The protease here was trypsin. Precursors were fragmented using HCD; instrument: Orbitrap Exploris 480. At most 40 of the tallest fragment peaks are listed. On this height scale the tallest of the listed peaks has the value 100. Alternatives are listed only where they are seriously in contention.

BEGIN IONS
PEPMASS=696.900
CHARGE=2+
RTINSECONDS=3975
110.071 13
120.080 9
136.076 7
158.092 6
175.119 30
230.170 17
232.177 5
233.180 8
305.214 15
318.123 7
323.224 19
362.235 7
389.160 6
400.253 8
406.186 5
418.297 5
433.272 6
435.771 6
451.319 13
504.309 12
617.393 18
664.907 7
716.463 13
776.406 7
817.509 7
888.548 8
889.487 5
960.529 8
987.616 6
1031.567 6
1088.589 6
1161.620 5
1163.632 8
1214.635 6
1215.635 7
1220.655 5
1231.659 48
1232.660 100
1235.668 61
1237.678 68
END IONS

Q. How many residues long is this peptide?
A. It contains 11 residues.

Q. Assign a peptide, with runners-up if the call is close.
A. (+304.21)-GAALVTAVAC(+57.02)R
Conf.: 99%
Close rivals: none close

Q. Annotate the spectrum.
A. y1 (175.119), y3 (406.186), y7 (776.406), y8 (889.487), y9 (960.529), y10 (1031.567), b1 (362.235), b2 (433.272), b3 (504.309), b4 (617.393), b5 (716.463), b6 (817.509), b7 (888.548), b8 (987.616), y1-NH3 (158.092), y2-NH3 (318.123), y3-NH3 (389.160), tag ion (305.214)

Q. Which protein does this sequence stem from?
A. Hexokinase-3 (HK3, P52790), residues 906 to 916.

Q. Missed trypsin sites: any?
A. No.

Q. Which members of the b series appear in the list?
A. b1, b2, b3, b4, b5, b6, b7 and b8.